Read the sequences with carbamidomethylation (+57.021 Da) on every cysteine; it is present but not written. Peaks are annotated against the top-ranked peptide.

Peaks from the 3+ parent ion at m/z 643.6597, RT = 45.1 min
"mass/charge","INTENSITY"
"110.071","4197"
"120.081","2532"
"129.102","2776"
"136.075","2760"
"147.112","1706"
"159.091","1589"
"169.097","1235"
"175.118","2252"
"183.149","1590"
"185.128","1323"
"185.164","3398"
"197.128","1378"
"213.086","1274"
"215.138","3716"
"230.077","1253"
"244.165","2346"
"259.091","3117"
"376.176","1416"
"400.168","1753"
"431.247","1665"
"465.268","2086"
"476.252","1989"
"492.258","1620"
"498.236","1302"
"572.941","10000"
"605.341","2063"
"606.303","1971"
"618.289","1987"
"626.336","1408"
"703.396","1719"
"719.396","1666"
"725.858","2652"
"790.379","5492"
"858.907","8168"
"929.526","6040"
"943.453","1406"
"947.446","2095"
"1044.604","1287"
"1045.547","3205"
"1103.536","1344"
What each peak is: y14^3 572.941, y14^2 858.907, y13^2 790.379, imm(H) 110.071, a2 185.164, y12^2 725.858, y1 175.118, y5 605.341, y4 492.258
Suggested sequence: LVHENRVDETMLSMVR [very likely]
Elemental formula: C80H137N25O26S2 | Precursor error: -1.8 ppm | Bonds covered: 6 of 15 | Protein: Lethal(2) giant larvae protein homolog 1-like isoform X1 (LOC116296285, A0A6P8I5D4) | Residues: 687-702 | Measured neutral mass: 1927.957 Da | Residues whose order the peaks leave open: L1-V2, N5-M11, S13-V15

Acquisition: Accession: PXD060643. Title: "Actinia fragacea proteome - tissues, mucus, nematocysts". Organism(s): Actinia fragacea. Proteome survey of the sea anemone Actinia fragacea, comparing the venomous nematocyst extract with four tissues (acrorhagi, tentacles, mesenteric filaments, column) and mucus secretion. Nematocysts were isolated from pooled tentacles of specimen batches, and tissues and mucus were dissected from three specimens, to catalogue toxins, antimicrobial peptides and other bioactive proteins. The protease used was trypsin. For these measurements the instrument was Q Exactive HF.